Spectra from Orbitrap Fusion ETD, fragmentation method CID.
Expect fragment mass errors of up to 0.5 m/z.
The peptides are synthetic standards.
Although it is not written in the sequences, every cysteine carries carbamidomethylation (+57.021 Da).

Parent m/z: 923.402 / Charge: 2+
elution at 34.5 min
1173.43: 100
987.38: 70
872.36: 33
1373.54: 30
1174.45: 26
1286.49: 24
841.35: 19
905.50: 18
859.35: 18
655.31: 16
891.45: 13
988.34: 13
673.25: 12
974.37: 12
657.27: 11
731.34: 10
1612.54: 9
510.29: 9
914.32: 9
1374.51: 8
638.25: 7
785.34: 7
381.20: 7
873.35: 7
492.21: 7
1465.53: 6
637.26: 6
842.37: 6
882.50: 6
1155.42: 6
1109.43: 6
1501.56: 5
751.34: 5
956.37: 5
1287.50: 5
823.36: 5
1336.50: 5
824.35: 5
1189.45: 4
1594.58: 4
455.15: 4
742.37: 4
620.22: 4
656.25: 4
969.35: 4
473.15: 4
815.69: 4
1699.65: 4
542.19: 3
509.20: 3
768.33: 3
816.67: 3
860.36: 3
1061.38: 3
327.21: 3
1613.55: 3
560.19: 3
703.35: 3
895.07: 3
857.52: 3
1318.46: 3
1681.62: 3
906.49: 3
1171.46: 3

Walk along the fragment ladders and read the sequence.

The 2+ precursor at m/z 923.402 corresponds to a neutral mass of 1844.789 Da.

Here is the y series, read from the C-terminus and starting from water plus a proton (19.018):
y? 381.20: +362.18 = a stretch that the mass alone does not identify
y? 510.29: +129.09 = E
y? 657.27: +146.98 = possibly F, or M(+15.99)
y? 785.34: +128.07 = K/Q
y? 872.36: +87.02 = S
y? 987.38: +115.02 = D
y? 1173.43: +186.05 = W
y? 1286.49: +113.06 = L/I
y? 1373.54: +87.05 = S
y? 1501.56: +128.02 = K/Q
From: last y ion; to: whole peptide (MH+); difference: 344.24 = a stretch that the mass alone does not identify

Stepping through the b ions from the N-terminus, beginning from a proton (1.007):
b? 473.15: +472.14 = a stretch that the mass alone does not identify
b? 560.19: +87.04 = S
b? 673.25: +113.06 = L/I
b? 859.35: +186.10 = W
b? 974.37: +115.02 = D
b? 1061.38: +87.01 = S
b? 1189.45: +128.07 = K/Q
b? 1336.50: +147.05 = possibly F, or M(+15.99)
b? 1465.53: +129.03 = E
b? 1612.54: +147.01 = F
b? 1699.65: +87.11 = S
Last b ion to whole peptide (MH+, less water): 128.14 = K/Q

These singly charged ions give only part of the sequence: [344.24](K/Q)SLWDS(K/Q)[147.05]EFS(K/Q). Each L may be isoleucine.

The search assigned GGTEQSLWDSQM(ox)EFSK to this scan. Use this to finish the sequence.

344.24 = GGTE (calculated 344.133)
147.05 = M(ox) (calculated 147.035)
Peptide mass: 1844.789 Da (calculated).

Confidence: firm
Identified fragments:
- 1173.43: y(9)
- 987.38: y(8)
- 872.36: y(7)
- 1373.54: y(11)
- 1174.45: y(9) isotope
- 1286.49: y(10)
- 841.35: b(8)-H2O
- 859.35: b(8)
- 655.31: b(7)-H2O
- 988.34: y(8) isotope
- 673.25: b(7)
- 974.37: b(9)
- 657.27: y(5)
- 1612.54: b(14)
- 510.29: y(4)
- 914.32: parent-H2O^2+
- 1374.51: y(11) isotope
- 785.34: y(6)
- 381.20: y(3)
- 873.35: y(7) isotope
- 492.21: y(4)-H2O
- 1465.53: b(13)
- 1155.42: y(9)-H2O
- 1501.56: y(12)
- 751.34: y(12)^2+
- 956.37: b(9)-H2O
- 1287.50: y(10) isotope
- 1336.50: b(12)
- 1189.45: b(11)
- 1594.58: b(14)-H2O
- 455.15: b(5)-H2O
- 969.35: y(8)-H2O
- 473.15: b(5)
- 1699.65: b(15)
- 542.19: b(6)-H2O
- 768.33: y(6)-NH3
- 860.36: b(8) isotope
- 1061.38: b(10)
- 327.21: b(4)-H2O
- 560.19: b(6)
- 895.07: y(15)^2+
- 1318.46: b(12)-H2O
- 1681.62: b(15)-H2O
- 1171.46: b(11)-H2O